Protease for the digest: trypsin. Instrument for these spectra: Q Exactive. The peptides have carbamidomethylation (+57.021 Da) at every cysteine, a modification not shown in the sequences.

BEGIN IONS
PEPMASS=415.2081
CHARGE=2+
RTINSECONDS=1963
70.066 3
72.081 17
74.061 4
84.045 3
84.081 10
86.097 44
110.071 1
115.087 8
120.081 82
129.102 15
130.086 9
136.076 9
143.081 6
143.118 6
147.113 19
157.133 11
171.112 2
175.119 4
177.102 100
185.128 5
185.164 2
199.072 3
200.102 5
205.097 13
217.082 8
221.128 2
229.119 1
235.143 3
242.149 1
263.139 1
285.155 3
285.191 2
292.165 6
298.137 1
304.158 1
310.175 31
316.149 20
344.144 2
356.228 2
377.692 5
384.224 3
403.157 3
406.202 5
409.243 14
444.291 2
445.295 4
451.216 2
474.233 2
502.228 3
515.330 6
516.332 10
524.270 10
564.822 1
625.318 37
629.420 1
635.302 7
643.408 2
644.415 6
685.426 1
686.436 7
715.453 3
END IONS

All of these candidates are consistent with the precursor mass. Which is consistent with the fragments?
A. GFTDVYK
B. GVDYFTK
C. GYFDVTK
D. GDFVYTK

A fits best. Matched b and y ion counts: 6 for A, 1 for B, 1 for C and 1 for D.

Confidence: firm, 99%
Fragment ions: 177.102 = a2, 120.081 = imm. F, 625.318 = y5, 310.175 = y2, 316.149 = TDV internal, 147.113 = y1, 72.081 = imm. V, 129.102 = y1-H2O, 409.243 = y3, 205.097 = b2, 524.270 = y4, 84.081 = imm. K-NH3, 130.086 = y1-NH3, 136.076 = imm. Y, 217.082 = TD internal, 292.165 = y2-H2O, 377.692 = y6-H2O 2+, 406.202 = precursor-H2O 2+, 74.061 = imm. T, 502.228 = b5-H2O, 403.157 = b4-H2O, 235.143 = VY-CO internal, 199.072 = TD-H2O internal, 304.158 = y5-H2O 2+, 263.139 = VY internal, 298.137 = TDV-H2O internal
Apparently also in the isolation window: AAGLAAVVR, 2+, precursor 414.26. Ions: 143.081 = b2, 175.119 = y1, 200.102 = b3, 384.224 = b5, 444.291 = y4, 515.330 = y5